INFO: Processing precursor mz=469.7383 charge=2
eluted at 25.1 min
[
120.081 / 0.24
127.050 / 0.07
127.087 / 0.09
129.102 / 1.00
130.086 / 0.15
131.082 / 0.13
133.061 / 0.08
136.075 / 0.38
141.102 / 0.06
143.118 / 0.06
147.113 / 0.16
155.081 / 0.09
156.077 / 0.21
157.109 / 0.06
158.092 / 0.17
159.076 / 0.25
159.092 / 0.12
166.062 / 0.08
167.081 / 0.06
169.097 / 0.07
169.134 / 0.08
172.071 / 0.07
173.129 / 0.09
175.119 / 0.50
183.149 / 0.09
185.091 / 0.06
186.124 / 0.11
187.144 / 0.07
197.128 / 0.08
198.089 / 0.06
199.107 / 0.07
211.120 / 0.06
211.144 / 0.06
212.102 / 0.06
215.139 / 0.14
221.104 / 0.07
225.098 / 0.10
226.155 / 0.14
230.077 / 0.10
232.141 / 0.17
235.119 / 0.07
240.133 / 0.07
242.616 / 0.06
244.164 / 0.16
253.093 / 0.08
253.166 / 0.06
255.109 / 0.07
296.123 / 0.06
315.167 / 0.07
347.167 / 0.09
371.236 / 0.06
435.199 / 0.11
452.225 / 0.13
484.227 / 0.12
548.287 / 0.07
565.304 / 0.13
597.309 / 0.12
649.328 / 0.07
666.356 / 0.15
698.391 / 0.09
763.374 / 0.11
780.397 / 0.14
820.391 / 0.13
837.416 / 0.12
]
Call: TGNTIRYN [very high, 99%]
Mods: none | Molecular formula: C39H63N13O14 | Monoisotopic mass: 937.4617 Da | Backbone bonds with an ion: 7 of 7 | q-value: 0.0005 | From protein: Large ribosomal subunit protein eL39 (rpl39, A0A1Q2TTR3) | Order not shown by the fragments: none
Fragment annotation: 133.061: y1, 296.123: y2, 452.225: y3, 565.304: y4, 666.356: y5, 780.397: y6, 837.416: y7, 159.076: b2, 435.199: y3-NH3, 548.287: y4-NH3, 649.328: y5-NH3, 763.374: y6-NH3, 820.391: y7-NH3, 255.109: b3-H2O, 131.082: a2, 136.075: Y immonium

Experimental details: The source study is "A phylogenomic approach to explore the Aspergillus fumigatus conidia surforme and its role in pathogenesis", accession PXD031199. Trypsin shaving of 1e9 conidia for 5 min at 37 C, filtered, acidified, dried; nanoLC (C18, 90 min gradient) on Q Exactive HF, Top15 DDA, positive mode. Experimental condition: material: conidial surface peptides (trypsin shaving); medium: potato dextrose agar. Proteolytic enzyme: trypsin. Spectra from Q Exactive HF.